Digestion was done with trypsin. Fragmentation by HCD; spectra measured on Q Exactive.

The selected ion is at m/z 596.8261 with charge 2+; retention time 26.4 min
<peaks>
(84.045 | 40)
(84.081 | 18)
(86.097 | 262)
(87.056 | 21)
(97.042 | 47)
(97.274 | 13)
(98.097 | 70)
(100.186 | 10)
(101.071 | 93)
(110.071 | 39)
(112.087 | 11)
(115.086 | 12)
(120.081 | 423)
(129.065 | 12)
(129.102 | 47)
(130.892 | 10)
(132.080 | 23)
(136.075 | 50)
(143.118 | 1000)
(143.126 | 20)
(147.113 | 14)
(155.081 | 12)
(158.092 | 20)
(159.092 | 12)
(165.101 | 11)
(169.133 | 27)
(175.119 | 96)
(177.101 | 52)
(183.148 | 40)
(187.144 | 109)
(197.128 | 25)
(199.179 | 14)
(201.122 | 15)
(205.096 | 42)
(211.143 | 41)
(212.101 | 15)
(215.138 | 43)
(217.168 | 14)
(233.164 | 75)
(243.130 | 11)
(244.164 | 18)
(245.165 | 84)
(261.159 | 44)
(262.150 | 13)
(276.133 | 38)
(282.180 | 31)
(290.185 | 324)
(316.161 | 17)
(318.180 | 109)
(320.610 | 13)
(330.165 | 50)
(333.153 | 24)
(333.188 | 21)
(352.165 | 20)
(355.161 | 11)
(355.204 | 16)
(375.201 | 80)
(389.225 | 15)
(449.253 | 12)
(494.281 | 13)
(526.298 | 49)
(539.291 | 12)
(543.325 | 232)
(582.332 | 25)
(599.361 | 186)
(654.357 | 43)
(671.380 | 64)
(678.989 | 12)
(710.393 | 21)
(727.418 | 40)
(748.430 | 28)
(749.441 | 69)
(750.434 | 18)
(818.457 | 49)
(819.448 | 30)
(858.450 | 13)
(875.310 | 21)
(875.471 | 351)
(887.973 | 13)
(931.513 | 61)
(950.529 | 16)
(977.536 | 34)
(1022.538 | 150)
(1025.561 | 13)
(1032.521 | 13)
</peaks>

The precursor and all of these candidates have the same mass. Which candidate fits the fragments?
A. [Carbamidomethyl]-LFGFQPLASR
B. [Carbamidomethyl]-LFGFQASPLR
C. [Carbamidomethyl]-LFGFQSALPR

[Carbamidomethyl]-LFGFQPLASR, listed as A. b and y ions matched: 11 for A, 8 for B and 8 for C.

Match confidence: very likely
Assignments:
84.045: immonium Q-NH3
86.097: immonium L/I
101.071: immonium Q
112.087: immonium R-NH3
120.081: immonium F
143.118: a1
158.092: y1-NH3
175.119: y1
177.101: int(FG-CO)
183.148: int(PL-CO)
205.096: int(FG)
211.143: int(PL)
262.150: y2
276.133: int(FQ)
282.180: int(PLA)
290.185: a2
316.161: y3-NH3
318.180: b2
333.153: int(GFQ)
333.188: y3
352.165: int(FGF)
375.201: b3
526.298: y5-NH3
543.325: y5
654.357: y6-NH3
671.380: y6
818.457: y7
858.450: y8-NH3
875.471: y8
931.513: b8
1022.538: y9